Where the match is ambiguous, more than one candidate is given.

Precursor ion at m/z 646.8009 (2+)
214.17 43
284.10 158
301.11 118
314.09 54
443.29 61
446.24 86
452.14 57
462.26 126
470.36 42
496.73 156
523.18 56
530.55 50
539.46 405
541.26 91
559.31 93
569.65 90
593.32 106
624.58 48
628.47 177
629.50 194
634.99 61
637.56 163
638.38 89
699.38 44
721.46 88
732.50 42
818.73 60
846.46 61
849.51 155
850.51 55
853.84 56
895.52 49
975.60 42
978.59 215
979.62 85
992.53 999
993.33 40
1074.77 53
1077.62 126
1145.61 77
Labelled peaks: 732.50 [y6], 992.53 [y8], 496.73 [y8++], 301.11 [b2], 975.60 [y8-NH3], 284.10 [b2-NH3], 637.56 [p-H2O++]
Sequence: WNPYSYTYAK
Conf.: 0.90
Mods: none
Precursor mass error: -0.1 ppm
Matched intensity: 35%
Protein: Uncharacterized protein (NWMN_0526, A0A0H3K768)
Species: Staphylococcus aureus
Precursor neutral mass: 1291.587 Da

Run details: Sample origin: Staphylococcus aureus subsp. aureus str. Newman. Experimental condition: strain: Newman; material: cells; medium: chemically defined medium without methionine; treatment: methionine addition after methionine deprivation; dose: 10 mM methionine. Cleavage enzyme: trypsin. Low-resolution MS/MS; allow 0.5 m/z on fragment masses.